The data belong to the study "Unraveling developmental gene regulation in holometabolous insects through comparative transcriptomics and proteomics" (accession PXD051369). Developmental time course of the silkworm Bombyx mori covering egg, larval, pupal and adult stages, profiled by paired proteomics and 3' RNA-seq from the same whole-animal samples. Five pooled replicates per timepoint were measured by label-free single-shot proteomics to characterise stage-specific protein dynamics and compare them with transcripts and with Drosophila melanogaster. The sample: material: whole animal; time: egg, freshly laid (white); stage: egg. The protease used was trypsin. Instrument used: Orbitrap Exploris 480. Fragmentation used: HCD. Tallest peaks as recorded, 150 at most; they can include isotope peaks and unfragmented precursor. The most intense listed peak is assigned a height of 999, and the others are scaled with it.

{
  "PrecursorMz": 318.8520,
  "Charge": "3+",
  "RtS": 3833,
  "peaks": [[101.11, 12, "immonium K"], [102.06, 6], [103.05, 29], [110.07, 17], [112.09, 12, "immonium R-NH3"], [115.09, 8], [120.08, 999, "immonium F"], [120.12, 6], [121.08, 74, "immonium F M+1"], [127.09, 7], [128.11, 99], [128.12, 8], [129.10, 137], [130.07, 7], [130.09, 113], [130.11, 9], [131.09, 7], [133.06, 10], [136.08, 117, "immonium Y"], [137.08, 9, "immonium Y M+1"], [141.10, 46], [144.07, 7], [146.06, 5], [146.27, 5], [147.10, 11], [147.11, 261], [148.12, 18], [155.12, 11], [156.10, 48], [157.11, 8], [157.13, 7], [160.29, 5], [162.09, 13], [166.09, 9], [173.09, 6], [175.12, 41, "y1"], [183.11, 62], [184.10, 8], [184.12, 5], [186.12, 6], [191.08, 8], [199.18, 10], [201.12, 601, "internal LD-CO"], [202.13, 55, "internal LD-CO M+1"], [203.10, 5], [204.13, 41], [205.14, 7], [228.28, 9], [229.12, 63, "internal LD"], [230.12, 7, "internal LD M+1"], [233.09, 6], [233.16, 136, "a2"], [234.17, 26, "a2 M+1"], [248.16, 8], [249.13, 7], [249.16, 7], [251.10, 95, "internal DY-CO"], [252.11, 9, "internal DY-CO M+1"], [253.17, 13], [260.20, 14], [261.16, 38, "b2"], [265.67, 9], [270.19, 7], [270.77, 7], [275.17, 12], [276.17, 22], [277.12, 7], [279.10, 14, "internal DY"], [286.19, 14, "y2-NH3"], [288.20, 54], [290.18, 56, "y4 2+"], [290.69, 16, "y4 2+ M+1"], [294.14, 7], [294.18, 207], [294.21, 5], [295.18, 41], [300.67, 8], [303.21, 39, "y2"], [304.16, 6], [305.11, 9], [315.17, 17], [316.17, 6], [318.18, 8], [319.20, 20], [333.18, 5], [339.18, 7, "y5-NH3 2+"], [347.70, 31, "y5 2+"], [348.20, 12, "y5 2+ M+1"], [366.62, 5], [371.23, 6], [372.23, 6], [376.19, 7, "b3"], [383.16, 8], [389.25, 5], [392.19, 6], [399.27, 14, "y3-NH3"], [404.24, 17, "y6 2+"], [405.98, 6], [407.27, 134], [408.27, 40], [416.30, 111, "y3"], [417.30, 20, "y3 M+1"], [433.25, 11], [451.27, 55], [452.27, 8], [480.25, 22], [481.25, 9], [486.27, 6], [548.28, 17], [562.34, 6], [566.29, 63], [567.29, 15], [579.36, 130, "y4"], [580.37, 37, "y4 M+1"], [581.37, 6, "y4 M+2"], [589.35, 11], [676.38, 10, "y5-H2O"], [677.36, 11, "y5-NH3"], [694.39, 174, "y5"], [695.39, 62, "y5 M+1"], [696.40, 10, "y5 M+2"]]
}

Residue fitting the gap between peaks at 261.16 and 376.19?
Difference 115.03, in line with aspartate (D) (residue mass 115.03).

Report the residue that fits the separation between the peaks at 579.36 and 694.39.
Observed 115.03, residue mass 115.03, matched to aspartate (D).

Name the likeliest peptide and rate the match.
FLDYLKR
Match confidence: 0.99
Other contenders: none in contention

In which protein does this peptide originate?
Ras GTPase-activating protein (A0A8R2QZE7), residues 670 to 676 (shared; other genes: 5).